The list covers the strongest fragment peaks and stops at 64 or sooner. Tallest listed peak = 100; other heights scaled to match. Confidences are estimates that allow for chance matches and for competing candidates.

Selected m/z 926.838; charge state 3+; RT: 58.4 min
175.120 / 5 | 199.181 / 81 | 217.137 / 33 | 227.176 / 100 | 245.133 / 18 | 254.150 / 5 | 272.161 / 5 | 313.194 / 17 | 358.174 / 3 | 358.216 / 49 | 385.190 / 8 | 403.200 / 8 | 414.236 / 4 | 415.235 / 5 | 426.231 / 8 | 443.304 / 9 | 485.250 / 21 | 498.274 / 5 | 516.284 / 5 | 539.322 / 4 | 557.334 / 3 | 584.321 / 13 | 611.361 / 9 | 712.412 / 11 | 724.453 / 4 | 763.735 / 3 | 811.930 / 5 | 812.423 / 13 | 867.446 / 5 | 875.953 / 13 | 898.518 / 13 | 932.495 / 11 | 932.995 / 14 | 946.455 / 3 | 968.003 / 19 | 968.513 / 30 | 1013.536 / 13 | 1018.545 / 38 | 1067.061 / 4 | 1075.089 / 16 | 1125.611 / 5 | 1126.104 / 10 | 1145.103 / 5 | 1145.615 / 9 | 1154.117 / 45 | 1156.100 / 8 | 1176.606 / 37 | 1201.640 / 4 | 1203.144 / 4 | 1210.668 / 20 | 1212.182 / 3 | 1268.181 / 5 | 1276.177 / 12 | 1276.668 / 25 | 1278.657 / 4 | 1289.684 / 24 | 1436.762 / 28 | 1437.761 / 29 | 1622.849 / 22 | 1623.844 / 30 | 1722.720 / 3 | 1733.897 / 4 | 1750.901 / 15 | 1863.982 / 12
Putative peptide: IIMIGTLTALQWFIYDSVKVYFR with an M+1 precursor
Estimated confidence: strong, 90%
Next best: none in contention
Calculated monoisotopic mass: 2776.5026 Da; Matched intensity: 84%; Protein match: Solute carrier family 25 member 3 (SLC25A3, Q00325); Residues: 319-341; Taxon: Homo sapiens; Measured neutral mass: 2777.492 Da (M+1 peak)
Fragment annotation: y1 at 175.120 | y3 at 485.250 | y4 at 584.321 | y5 at 712.412 | y7 at 898.518 | y8 at 1013.536 | y9 at 1176.606 | y10 at 1289.684 | y11 at 1436.762 | y12 at 1622.849 | y12²⁺ at 811.930 | y13 at 1750.901 | y13²⁺ at 875.953 | y14 at 1863.982 | y14²⁺ at 932.495 | y16²⁺ at 1018.545 | y17²⁺ at 1075.089 | y18²⁺ at 1125.611 | y19²⁺ at 1154.117 | y20²⁺ at 1210.668 | y21²⁺ at 1276.177 | b2 at 227.176 | b3 at 358.216 | y8-H2O²⁺ at 498.274 | y13-NH3²⁺ at 867.446 | y19-H2O²⁺ at 1145.103 | y19-NH3²⁺ at 1145.615 | y20-H2O²⁺ at 1201.640 | b6-H2O at 611.361 | b7-H2O at 724.453 | a2 at 199.181 | IM-CO internal at 217.137 | IM internal at 245.133 | IGT-H2O internal at 254.150 | IGT internal at 272.161 | MIGT internal at 403.200 | TALQ internal at 414.236 | IMIG internal at 415.235 | y14²⁺ iso1 at 932.995 | y18²⁺ iso1 at 1126.104 | y21²⁺ iso1 at 1276.668 | y11 iso1 at 1437.761 | y12 iso1 at 1623.844

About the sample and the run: Organism(s): Homo sapiens. Protein cleavage by trypsin. Peptides were fragmented with HCD.